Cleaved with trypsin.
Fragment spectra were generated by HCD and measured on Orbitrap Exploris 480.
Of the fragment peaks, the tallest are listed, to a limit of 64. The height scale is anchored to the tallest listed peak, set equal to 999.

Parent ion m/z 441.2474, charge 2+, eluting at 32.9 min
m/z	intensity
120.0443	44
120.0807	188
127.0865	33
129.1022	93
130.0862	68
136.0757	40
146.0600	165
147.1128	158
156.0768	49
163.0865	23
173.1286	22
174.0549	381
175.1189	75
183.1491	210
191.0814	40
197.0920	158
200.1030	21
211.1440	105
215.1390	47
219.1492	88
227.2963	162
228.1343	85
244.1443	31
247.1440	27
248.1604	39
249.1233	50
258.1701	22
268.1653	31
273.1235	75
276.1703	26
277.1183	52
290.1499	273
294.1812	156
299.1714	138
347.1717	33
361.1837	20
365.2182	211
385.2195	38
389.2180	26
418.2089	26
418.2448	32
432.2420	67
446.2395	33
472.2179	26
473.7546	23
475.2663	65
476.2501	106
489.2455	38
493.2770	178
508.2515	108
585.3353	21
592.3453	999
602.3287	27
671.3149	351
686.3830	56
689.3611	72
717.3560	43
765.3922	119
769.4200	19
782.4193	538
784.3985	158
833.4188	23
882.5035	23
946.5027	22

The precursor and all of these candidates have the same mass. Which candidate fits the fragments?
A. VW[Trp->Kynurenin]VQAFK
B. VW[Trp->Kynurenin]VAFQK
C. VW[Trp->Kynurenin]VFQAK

Choose A, VW[Trp->Kynurenin]VQAFK. Ion types: b and y; matched: 9 for A, 7 for B and 7 for C.

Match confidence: probable, 90%
Ion assignments: y1 147.11 | y2 294.18 | y3 365.22 | y4 493.28 | y4^2+ 247.14 | y5 592.35 | y6 782.42 | b2 290.15 | b3 389.22 | y1-18 129.10 | y1-17 130.09 | y2-18 276.17 | y4-18 475.27 | y4-17 476.25 | y6-17 765.39 | precursor-18^2+ 432.24 | int QA 200.10 | int VQ 228.13 | int VQA 299.17 | int QAF 347.17 | int W[Trp->Kynurenin]VQ 418.21 | int VQAF 446.24 | int W[Trp->Kynurenin]VQA 489.25 | F immonium 120.08